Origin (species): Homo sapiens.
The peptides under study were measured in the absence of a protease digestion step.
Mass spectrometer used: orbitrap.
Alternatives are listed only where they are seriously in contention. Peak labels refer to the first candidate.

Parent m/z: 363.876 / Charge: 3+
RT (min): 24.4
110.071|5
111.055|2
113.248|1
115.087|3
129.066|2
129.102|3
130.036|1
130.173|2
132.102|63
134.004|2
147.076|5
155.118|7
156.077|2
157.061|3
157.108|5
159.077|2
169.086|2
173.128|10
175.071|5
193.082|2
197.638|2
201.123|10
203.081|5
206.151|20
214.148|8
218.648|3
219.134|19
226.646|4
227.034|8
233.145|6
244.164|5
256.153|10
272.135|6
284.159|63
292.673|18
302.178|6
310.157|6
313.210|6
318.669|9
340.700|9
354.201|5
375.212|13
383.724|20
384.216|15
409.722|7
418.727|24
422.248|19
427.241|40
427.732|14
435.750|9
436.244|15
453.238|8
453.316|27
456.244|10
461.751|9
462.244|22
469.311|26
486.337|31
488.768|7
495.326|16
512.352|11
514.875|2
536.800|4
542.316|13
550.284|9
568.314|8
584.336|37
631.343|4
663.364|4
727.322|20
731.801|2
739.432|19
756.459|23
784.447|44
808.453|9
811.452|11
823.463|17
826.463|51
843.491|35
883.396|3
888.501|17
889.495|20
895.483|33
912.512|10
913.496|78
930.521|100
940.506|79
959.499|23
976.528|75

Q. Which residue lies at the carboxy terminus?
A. Leucine or isoleucine, i.e. L/I.

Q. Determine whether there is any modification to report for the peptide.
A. Modifications to report: none.

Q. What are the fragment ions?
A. {"132.102": "y1", "219.134": "y2", "313.210": "b2", "157.108": "b2 2+", "469.311": "b3", "584.336": "b4", "292.673": "b4 2+", "784.447": "b6", "436.244": "b7 2+", "201.123": "y2-H2O", "226.646": "b3-NH3 2+", "284.159": "b4-NH3 2+", "340.700": "b5-NH3 2+", "383.724": "b6-H2O 2+", "384.216": "b6-NH3 2+", "427.241": "b7-H2O 2+", "427.732": "b7-NH3 2+", "940.506": "b8-H2O", "756.459": "a6"}

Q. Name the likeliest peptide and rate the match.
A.
1. RRRDISSSL (99%)

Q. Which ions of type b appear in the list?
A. b2, b3, b4, b6 and b7.

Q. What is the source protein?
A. Metastasis-associated protein MTA2 (MTA2, O94776), residues 47 to 55.

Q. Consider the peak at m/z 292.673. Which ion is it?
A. The signal at m/z 292.673 is annotated b4 2+: the first 4 residues (RRRD), charge 2+.

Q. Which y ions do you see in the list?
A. y1 and y2.